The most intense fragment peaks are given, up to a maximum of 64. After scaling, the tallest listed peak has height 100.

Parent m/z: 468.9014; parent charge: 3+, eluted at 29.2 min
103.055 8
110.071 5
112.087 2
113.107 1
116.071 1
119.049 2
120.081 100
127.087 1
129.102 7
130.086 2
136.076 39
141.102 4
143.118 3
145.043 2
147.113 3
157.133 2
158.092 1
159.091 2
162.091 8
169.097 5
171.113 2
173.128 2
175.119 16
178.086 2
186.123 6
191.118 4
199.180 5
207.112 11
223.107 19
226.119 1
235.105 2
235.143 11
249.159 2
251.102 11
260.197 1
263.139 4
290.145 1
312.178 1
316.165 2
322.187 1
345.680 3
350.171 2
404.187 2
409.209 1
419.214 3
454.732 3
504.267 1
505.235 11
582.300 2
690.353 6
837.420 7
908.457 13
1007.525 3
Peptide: FSYVAFK[Carbamidomethyl]TNDR (prob. 0.90)
Molecular formula: C64H93N17O19
Calculated mass: 1403.6834 Da
Intensity explained: 77%
Cleavages seen: 9 of 10
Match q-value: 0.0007
Precursor neutral mass: 1403.682 Da
Ions assigned:
  112.09 immonium R-NH3
  120.08 immonium F
  136.08 immonium Y
  143.12 internal VA-CO
  158.09 y1-NH3
  171.11 internal VA
  175.12 y1
  207.11 a2
  223.11 internal SY-CO
  235.11 b2
  235.14 internal YV-CO
  251.10 internal SY
  263.14 internal YV
  290.15 y2
  345.68 y5++
  350.17 internal SYV
  404.19 y3
  419.21 y6++
  454.73 y7++
  504.27 y8++
  505.24 y4
  690.35 y5
  837.42 y6
  908.46 y7
  1007.53 y8

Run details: Digestion was done with trypsin. MS2 fragmentation method: HCD.